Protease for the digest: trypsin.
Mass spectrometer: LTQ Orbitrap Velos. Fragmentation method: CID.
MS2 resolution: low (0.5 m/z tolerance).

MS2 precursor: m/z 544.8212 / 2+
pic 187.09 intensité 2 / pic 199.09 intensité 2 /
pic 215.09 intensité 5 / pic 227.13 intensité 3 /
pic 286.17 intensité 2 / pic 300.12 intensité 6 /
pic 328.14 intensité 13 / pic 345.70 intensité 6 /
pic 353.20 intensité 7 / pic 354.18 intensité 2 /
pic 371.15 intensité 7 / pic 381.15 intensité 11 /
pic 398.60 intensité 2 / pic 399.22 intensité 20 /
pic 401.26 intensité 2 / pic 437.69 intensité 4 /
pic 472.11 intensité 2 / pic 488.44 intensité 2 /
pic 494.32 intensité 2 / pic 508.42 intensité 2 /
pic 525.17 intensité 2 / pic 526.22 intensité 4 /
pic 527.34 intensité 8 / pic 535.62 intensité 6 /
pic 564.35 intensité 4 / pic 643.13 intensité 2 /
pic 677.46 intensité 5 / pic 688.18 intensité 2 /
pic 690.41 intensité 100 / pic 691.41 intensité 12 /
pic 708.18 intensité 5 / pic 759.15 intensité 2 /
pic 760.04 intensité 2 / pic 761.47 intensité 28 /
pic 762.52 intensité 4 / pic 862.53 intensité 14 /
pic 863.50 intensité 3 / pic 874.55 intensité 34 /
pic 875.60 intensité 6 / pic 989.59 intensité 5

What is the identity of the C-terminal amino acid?
K, that is, lysine.

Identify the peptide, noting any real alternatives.
VDLAPVLSFK
Probability correct: 99%

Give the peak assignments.
690.41 → y6+
874.55 → y8+
761.47 → y7+
399.22 → b4+
328.14 → b3+
691.41 → y6+ isotope
381.15 → y3+ or b4-H2O+
371.15 → a4+
875.60 → y8+ isotope
300.12 → a3+
345.70 → y6++
215.09 → b2+
989.59 → y9+
762.52 → y7+ isotope
437.69 → y8++
494.32 → y4+
187.09 → a2+

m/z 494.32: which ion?
Peak m/z 494.32 -> y4+: the last 4 residues (LSFK), charge 1+.

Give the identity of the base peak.
The signal at m/z 690.41 corresponds to y6+, namely the last 6 residues (PVLSFK), charge 1+.